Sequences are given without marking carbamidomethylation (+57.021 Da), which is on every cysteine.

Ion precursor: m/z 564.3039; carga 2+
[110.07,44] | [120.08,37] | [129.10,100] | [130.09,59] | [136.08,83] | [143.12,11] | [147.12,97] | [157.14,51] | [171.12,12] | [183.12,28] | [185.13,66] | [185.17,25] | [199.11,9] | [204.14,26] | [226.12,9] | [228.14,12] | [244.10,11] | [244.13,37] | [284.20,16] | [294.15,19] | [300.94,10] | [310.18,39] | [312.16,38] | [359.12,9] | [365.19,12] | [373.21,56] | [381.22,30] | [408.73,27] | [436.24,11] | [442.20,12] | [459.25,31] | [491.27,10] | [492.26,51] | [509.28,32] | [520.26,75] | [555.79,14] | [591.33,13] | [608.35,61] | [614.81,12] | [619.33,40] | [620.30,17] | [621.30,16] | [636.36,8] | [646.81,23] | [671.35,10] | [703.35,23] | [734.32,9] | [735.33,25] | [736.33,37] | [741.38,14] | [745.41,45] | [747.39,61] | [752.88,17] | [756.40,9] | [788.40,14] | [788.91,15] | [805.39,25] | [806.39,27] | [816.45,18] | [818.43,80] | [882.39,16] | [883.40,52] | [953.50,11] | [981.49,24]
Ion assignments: 147.12 [y(1)+ +K], 310.18 [y(2)+ +Y], 381.22 [y(3)+ +A], 509.28 [y(4)+ +Q], 608.35 [y(5)+ +V], 745.41 [y(6)+ +H], 373.21 [y(6)++], 816.45 [y(7)+ +A], 408.73 [y(7)++], 459.25 [y(8)++ +T], 312.16 [b(3)+ +[Gln->pyro-Glu]-QVT], 520.26 [b(5)+ +AH], 619.33 [b(6)+ +V], 747.39 [b(7)+ +Q], 818.43 [b(8)+ +A], 981.49 [b(9)+ +Y], 129.10 [y(1)-H2O+], 130.09 [y(1)-NH3+], 491.27 [y(4)-H2O+], 294.15 [b(3)-H2O+], 365.19 [b(4)-H2O+], 183.12 [a(2)+], 492.26 [a(5)+], 591.33 [a(6)+], 953.50 [a(9)+], 555.79 [prec-NH3++], 228.14 [int. VQ], 436.24 [int. AHVQ], 110.07 [imm(H)], 136.08 [imm(Y)]
ID: [Gln->pyro-Glu]-QVTAHVQAYK
Confidence in the match: very high, 99%
Modified residues: cyclisation to pyroglutamate on the N-terminus
Chemical formula: C51H78N14O15
Share of listed intensity explained: 63%
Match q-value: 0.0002
From protein: Uroporphyrinogen decarboxylase (hemE, A0A1D2LR59)
Protein positions: 336-345
Protein's organism: Brochothrix thermosphacta
Neutral mass: 1126.593 Da
Stretches of unproven order: Q1-V2

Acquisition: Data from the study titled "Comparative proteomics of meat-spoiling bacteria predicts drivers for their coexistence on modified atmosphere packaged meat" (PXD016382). Sample conditions: material: bacterial cells; medium: meat simulation medium; time: exponential growth phase. Digestion of the proteins employed trypsin. Acquisition details: instrument Q Exactive HF-X, fragmentation HCD.